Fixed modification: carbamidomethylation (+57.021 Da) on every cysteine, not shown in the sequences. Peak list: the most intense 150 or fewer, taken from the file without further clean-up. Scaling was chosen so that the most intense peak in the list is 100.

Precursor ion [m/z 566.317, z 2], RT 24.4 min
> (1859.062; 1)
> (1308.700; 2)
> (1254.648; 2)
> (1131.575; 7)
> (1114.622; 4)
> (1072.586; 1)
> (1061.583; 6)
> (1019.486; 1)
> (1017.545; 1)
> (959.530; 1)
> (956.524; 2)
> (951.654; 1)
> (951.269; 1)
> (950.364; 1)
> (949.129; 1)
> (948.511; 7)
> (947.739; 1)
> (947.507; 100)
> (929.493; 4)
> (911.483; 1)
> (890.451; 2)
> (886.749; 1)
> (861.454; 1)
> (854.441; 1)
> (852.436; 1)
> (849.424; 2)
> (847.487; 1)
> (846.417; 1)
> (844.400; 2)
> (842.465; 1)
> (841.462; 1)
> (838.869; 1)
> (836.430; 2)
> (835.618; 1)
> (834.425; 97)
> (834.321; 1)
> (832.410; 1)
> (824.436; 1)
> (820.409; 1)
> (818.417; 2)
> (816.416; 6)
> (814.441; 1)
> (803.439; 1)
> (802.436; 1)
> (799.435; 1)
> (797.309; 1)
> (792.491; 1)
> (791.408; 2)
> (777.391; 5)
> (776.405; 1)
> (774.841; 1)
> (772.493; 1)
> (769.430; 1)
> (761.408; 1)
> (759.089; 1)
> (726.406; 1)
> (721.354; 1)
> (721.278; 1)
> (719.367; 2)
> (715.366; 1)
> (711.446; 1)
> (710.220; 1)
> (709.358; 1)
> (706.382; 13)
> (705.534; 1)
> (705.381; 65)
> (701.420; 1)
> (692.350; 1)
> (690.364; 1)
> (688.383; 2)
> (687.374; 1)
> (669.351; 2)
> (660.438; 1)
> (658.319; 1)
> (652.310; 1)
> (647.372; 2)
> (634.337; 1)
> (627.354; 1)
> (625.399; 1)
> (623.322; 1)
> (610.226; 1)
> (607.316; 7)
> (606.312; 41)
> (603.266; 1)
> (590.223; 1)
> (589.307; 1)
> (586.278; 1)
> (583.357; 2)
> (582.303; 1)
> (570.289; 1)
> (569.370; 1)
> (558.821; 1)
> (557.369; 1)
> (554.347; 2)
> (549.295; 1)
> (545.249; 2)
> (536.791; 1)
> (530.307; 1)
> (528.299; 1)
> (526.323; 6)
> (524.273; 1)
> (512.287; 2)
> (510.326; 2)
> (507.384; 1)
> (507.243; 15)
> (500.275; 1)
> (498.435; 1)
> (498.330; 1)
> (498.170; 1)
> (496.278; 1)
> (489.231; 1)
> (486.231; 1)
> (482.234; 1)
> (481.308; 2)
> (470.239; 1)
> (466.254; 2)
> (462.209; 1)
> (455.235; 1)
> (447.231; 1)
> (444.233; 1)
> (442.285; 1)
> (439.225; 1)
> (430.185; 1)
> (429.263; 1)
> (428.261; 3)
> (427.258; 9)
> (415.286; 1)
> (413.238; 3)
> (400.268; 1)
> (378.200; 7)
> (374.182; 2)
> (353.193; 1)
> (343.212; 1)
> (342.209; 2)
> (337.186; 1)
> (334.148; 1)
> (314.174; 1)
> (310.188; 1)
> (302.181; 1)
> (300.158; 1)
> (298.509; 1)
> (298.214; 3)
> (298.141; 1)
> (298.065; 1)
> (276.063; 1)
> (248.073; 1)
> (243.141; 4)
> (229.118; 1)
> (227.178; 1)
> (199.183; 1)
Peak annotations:
y4: 378.200
y5: 507.243
y6: 606.312
y7: 705.381
y7^2: 353.193
y8: 834.425
y9: 947.507
b3: 298.214
b4: 427.258
b5: 526.323
b6: 625.399
y5-18: 489.231
y7-18: 687.374
y8-18: 816.416
y9-18: 929.493
a5: 498.330
LL-28 internal: 199.183
LL internal: 227.178
EV internal: 229.118
b4+i: 428.261
b4+2i: 429.263
y6+i: 607.316
y7+i: 706.382
y9+i: 948.511
Leading candidate: ALLEVVESGSK, 0.99
Explained intensity: 72% | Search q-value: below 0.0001 | From protein: Proteasome subunit alpha type (L914_03943, W2HBV4) | Location: 193-203 | Species: Phytophthora nicotianae | Observed mass: 1130.619 Da

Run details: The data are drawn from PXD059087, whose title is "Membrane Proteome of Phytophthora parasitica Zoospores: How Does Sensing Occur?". Organism: Phytophthora nicotianae. The study asks which membrane proteins of Phytophthora parasitica zoospores could mediate environmental sensing, and whether they are polarized between flagella and cell body. Flagella and cell bodies were separated by vortexing, enriched for membrane proteins, gel-fractionated into bands and analysed by label-free LC-MS/MS in four biological replicates per fraction. Recorded for this sample: material: zoospore flagella membrane fraction; time: zoospore stage; medium: V8 liquid medium, then 2% water agar for 7 days, zoospores released in water; extract: membrane-enriched (Mem-PER), SDS-PAGE gel band in-gel tryptic digest. Digestion: trypsin. Mass spectrometer used: timsTOF Pro.